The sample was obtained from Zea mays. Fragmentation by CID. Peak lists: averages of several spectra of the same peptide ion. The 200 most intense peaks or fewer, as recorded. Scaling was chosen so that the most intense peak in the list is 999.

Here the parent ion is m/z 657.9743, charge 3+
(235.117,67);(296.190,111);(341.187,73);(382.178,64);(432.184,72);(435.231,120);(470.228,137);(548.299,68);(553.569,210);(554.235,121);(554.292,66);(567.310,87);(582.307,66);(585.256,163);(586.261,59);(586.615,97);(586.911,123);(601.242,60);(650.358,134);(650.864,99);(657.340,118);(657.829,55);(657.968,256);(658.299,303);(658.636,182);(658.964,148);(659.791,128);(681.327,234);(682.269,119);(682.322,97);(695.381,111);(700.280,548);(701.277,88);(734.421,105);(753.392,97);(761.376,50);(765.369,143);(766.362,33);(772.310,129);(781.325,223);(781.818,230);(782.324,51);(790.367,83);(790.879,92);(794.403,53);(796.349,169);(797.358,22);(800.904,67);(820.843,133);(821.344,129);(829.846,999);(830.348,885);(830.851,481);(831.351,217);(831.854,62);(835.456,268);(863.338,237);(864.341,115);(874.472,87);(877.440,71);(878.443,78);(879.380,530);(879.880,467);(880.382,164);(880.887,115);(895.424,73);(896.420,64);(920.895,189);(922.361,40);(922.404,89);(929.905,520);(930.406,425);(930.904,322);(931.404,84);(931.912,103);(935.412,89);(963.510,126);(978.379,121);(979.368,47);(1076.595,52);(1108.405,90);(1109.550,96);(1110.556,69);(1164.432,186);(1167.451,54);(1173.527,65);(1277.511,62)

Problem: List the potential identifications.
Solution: ITVPHFLGEDYDDEGHK, probability 99%

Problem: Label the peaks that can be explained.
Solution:
341.19: y3
470.23: y4
585.26: y5
700.28: y6
863.34: y7
978.38: y8
1164.43: y10
1277.51: y11
781.33: y13++
829.85: y14++
553.57: y14+++
879.38: y15++
929.91: y16++
695.38: b6
1109.55: b10
682.27: y6-H2O
772.31: y13-H2O++
820.84: y14-H2O++
920.90: y16-H2O++
296.19: b3-H2O
657.97: prec+++
235.12: internal-PH
382.18: internal-PHF
435.23: internal-TVPH
681.33: internal-PHFLGE
586.26: y5 isotope
658.30: prec+++ isotope
658.64: prec+++ 2nd isotope
658.96: prec+++ 3rd isotope
682.32: internal-PHFLGE isotope
701.28: y6 isotope
781.82: y13++ isotope
782.32: y13++ 2nd isotope
821.34: y14-H2O++ isotope
830.35: y14++ isotope
830.85: y14++ 2nd isotope
831.35: y14++ 3rd isotope
864.34: y7 isotope
879.88: y15++ isotope
880.38: y15++ 2nd isotope
880.89: y15++ 3rd isotope
930.41: y16++ isotope
930.90: y16++ 2nd isotope
931.40: y16++ 3rd isotope
979.37: y8 isotope
1110.56: b10 isotope